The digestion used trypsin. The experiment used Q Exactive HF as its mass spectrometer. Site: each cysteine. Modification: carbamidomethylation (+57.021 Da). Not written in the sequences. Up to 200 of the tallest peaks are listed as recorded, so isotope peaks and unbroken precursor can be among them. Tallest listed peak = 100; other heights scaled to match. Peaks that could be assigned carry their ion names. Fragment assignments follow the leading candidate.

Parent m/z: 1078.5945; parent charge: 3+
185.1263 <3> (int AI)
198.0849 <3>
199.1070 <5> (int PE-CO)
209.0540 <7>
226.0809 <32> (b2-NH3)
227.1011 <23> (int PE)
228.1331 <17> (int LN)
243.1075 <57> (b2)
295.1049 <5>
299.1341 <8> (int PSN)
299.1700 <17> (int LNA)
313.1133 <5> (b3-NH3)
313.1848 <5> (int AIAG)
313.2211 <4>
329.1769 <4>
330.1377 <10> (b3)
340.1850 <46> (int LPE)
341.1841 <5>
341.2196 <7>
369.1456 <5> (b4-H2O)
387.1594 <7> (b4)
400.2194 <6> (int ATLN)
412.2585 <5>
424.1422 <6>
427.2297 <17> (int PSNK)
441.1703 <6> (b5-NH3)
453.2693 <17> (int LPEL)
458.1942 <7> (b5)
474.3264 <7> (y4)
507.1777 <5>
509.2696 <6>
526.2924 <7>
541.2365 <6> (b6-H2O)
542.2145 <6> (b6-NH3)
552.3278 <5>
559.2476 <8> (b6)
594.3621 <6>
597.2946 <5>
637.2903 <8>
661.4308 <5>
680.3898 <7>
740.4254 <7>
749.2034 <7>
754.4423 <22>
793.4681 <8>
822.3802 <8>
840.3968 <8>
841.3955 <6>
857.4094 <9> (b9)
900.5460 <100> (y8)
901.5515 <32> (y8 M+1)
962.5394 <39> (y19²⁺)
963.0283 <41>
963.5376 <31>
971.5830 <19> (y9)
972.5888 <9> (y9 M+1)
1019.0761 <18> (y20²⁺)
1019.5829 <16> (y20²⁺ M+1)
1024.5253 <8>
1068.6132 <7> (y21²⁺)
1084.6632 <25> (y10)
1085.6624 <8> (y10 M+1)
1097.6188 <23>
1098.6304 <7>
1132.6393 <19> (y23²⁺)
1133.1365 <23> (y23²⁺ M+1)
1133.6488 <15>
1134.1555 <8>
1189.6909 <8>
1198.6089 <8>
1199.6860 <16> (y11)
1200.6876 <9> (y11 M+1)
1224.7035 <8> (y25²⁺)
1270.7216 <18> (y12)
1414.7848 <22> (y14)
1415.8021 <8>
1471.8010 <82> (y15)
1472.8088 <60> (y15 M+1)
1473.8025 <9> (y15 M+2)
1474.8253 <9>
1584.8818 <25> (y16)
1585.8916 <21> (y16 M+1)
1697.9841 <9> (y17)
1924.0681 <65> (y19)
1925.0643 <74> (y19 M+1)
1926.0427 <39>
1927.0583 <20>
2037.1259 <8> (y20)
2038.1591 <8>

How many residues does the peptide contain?
It contains 33 residues.

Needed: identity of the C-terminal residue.
Lysine, written K.

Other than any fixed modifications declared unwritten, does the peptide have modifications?
No, there is none to report.

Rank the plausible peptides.
* NQSGATLNAIAGVLPELIGGSADLAPSNKTLLK	almost certain